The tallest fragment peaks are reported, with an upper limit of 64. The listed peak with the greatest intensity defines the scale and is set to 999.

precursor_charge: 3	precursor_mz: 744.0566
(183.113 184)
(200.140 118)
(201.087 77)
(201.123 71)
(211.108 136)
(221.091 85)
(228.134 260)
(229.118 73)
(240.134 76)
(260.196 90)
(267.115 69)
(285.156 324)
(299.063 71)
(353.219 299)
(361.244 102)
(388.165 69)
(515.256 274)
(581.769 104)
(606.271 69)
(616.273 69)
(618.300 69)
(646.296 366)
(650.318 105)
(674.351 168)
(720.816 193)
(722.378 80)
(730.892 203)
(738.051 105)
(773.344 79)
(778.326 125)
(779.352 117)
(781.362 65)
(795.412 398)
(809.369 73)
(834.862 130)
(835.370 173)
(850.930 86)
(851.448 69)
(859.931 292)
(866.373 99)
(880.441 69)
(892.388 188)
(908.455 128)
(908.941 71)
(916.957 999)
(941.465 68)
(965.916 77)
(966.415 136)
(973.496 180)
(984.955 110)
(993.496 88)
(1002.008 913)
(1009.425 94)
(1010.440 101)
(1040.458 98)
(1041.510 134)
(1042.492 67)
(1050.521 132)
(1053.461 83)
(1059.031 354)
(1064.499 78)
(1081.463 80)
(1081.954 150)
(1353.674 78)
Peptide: LNGLNEEIARVELEC(cam)ETIK, confident
Elemental formula: C94H160N26O34S
Precursor error: +7.6 ppm
Bond coverage: 12 of 18
Observed mass: 2229.148 Da
Ions assigned:
(183.113 184) <?>
(200.140 118) <a2>
(201.087 77) <?>
(201.123 71) <internal-VE-CO>
(211.108 136) <b2-NH3>
(221.091 85) <?>
(228.134 260) <b2>
(229.118 73) <internal-VE>
(240.134 76) <?>
(260.196 90) <y2>
(267.115 69) <?>
(285.156 324) <b3>
(299.063 71) <?>
(353.219 299) <?>
(361.244 102) <y3>
(388.165 69) <?>
(515.256 274) <?>
(581.769 104) <?>
(606.271 69) <?>
(616.273 69) <?>
(618.300 69) <?>
(646.296 366) <?>
(650.318 105) <y5>
(674.351 168) <y11²⁺>
(720.816 193) <?>
(722.378 80) <y12-NH3²⁺>
(730.892 203) <y12²⁺>
(738.051 105) <prec-H2O³⁺>
(773.344 79) <?>
(778.326 125) <?>
(779.352 117) <y6>
(781.362 65) <?>
(795.412 398) <y13²⁺>
(809.369 73) <?>
(834.862 130) <?>
(835.370 173) <?>
(850.930 86) <y14-H2O²⁺>
(851.448 69) <?>
(859.931 292) <y14²⁺>
(866.373 99) <?>
(880.441 69) <?>
(892.388 188) <?>
(908.455 128) <?>
(908.941 71) <?>
(916.957 999) <y15²⁺>
(941.465 68) <?>
(965.916 77) <?>
(966.415 136) <?>
(973.496 180) <y16²⁺>
(984.955 110) <?>
(993.496 88) <y17-NH3²⁺>
(1002.008 913) <y17²⁺>
(1009.425 94) <?>
(1010.440 101) <?>
(1040.458 98) <?>
(1041.510 134) <?>
(1042.492 67) <?>
(1050.521 132) <y18-NH3²⁺>
(1053.461 83) <?>
(1059.031 354) <y18²⁺>
(1064.499 78) <?>
(1081.463 80) <?>
(1081.954 150) <?>
(1353.674 78) <?>

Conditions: The biological material was derived from Homo sapiens. The sample: run type: fraction series; material: cell lysate tryptic digest; method: 2D SCX-RP UHPLC-MS/MS, long gradients; fraction: SCX 50 mM salt step. Digestion of the proteins employed trypsin. Fragmentation was done with HCD.